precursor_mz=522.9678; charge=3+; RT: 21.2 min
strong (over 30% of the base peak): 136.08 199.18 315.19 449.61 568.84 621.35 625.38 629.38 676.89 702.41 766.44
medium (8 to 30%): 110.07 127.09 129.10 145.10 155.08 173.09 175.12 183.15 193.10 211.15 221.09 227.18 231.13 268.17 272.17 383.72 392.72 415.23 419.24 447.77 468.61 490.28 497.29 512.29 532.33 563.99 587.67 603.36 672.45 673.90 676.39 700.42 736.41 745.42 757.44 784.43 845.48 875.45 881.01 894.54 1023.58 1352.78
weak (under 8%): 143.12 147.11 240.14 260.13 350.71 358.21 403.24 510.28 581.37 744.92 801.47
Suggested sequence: YGPLIEKHPLFPR [0.99]
Mods: none | Calculated monoisotopic mass: 1565.8718 Da | Backbone bonds with an ion: 12 of 12 | Protein's organism: Acididesulfobacillus acetoxydans | Neutral mass: 1565.882 Da | Stretches of unproven order: none
Fragment annotation: imm. Y at 136.08 | y(5) at 629.38 | y(9)^2+ at 568.84 | y(11)^3+ at 449.61 | internal-LI-CO at 199.18 | y(10)^2+ at 625.38 | y(12)^2+ at 702.41 | y(5)^2+ at 315.19 | y(6) at 766.44 | imm. H at 110.07 | internal-PL-CO at 183.15 | y(11)^2+ at 673.90 | internal-PL at 211.15 | y(3) at 419.24 | y(12)^3+ at 468.61 | y(6)^2+ at 383.72 | y(4) at 532.33 | y(8) at 1023.58 | y(8)^2+ at 512.29 | internal-GPL at 268.17 | b(2) at 221.09 | internal-GP-CO at 127.09 | internal-LI at 227.18 | internal-GP at 155.08 | y(2) at 272.17 | a(2) at 193.10 | y(7)^2+ at 447.77 | b(7)-NH3 at 784.43 | b(7)-NH3^2+ at 392.72 | y(1) at 175.12 | y(7) at 894.54 | internal-PLF at 358.21 | internal-PLIEK at 581.37

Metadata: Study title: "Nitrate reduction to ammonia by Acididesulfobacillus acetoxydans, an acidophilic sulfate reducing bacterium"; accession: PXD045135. Sample origin: Acididesulfobacillus acetoxydans. Sample details: strain: DSM 29876; material: cells; medium: anoxic basal medium with glycerol and yeast extract; time: mid-exponential phase; treatment: nitrate as electron acceptor (20 mM nitrate). The proteins were cleaved with trypsin. Mass spectrometer Orbitrap Exploris 480, fragmentation HCD.